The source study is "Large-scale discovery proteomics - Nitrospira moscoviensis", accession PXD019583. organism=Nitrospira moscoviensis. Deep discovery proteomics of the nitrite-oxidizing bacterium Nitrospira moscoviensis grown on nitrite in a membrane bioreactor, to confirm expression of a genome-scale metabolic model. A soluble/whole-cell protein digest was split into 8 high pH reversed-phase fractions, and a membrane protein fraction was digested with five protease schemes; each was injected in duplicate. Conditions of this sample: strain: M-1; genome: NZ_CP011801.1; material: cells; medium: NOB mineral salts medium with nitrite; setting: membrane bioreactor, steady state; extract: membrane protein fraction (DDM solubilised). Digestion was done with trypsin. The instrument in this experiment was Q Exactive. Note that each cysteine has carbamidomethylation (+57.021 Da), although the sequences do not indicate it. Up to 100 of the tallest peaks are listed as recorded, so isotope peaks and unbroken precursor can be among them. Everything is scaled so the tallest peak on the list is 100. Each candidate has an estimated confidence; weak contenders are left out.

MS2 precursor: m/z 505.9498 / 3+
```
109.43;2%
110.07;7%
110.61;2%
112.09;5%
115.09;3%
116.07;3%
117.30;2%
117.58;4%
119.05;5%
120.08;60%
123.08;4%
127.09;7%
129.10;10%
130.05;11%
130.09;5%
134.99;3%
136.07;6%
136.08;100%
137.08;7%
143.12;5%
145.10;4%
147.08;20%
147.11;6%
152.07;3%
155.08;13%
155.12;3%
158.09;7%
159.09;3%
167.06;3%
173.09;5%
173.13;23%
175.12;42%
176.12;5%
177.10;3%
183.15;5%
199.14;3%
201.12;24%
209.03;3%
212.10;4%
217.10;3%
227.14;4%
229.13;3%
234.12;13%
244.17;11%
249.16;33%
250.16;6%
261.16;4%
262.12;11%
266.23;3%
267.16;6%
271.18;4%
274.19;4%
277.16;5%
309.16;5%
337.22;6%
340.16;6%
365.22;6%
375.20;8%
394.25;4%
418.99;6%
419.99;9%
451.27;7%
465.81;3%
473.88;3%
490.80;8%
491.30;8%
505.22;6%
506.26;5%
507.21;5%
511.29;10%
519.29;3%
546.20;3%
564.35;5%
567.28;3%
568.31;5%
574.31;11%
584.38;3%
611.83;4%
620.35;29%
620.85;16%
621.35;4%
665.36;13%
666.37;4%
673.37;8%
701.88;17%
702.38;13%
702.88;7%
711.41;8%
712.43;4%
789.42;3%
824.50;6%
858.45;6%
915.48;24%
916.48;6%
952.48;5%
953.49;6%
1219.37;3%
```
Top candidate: LYGSDRLFLYLR - near certain
Modifications: none
Molecular formula: C72H110N18O18
Precursor error: +2.0 ppm
Matched intensity: 49%
Backbone bonds with an ion: 8 of 11
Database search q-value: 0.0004
Source protein: Glucose-6-phosphate isomerase (NITMOv2_0275, A0A0K2G769)
Location: 307-318
Taxon: Nitrospira moscoviensis
Matched peaks: 112.09 is R-17 immonium, 120.08 is F immonium, 136.08 is Y immonium, 137.08 is Y immonium isotope, 158.09 is y1-17, 175.12 is y1, 176.12 is y1 isotope, 249.16 is a2, 250.16 is a2 isotope, 261.16 is int(LF), 271.18 is y2-17, 277.16 is b2, 451.27 is y3, 490.80 is y7(2+), 491.30 is y7(2+) isotope, 564.35 is y4, 611.83 is y10-17(2+), 620.35 is y10(2+), 620.85 is y10(2+) isotope, 621.35 is y10(2+) 2nd isotope, 701.88 is y11(2+), 702.38 is y11(2+) isotope, 702.88 is y11(2+) 2nd isotope, 711.41 is y5, 824.50 is y6, 952.48 is b8, 953.49 is b8 isotope